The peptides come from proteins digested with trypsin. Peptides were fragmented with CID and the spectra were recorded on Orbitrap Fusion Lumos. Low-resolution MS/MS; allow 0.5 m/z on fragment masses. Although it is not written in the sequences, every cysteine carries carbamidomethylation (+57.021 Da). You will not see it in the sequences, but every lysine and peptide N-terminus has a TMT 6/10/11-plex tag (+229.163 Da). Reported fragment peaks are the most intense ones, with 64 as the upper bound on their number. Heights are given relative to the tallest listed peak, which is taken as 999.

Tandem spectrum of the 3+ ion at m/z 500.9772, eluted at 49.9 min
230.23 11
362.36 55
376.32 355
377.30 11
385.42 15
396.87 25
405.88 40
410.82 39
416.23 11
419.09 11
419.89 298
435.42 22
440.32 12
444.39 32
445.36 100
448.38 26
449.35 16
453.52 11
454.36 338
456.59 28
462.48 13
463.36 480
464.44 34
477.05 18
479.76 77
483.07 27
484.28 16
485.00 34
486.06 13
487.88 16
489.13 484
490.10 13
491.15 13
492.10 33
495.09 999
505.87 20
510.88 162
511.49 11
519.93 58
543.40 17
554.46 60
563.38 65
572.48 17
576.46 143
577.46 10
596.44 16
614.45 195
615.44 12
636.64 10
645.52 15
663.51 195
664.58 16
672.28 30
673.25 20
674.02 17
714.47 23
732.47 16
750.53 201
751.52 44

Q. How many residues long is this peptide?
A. Peptide length = 10 residues.

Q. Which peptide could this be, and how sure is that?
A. LISAHSSLSK
Match confidence: confident, 99%

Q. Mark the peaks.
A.
495.09	precursor-H2O 3+
463.36	y2
376.32	y1
454.36	b7-H2O 2+
419.89	b6 2+
750.53	y5
663.51	y4
614.45	b4
510.88	b8-H2O 2+
576.46	y3
445.36	y2-H2O
479.76	y7 2+
563.38	b9 2+
519.93	b8 2+
410.82	b6-H2O 2+
464.44	y2 isotope
444.39	y6 2+
664.58	y4 isotope
615.44	b4 isotope
377.30	y1 isotope
577.46	y3 isotope

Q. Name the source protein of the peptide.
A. E3 ubiquitin-protein ligase MYCBP2 (MYCBP2, O75592), residues 3525 to 3534.

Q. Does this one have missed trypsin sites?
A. No, none.

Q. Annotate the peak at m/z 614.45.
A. What appears at m/z 614.45 is b4, namely the first 4 residues (LISA), charge 1+.

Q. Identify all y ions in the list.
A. y1, y2, y3, y4, y5, y6 and y7.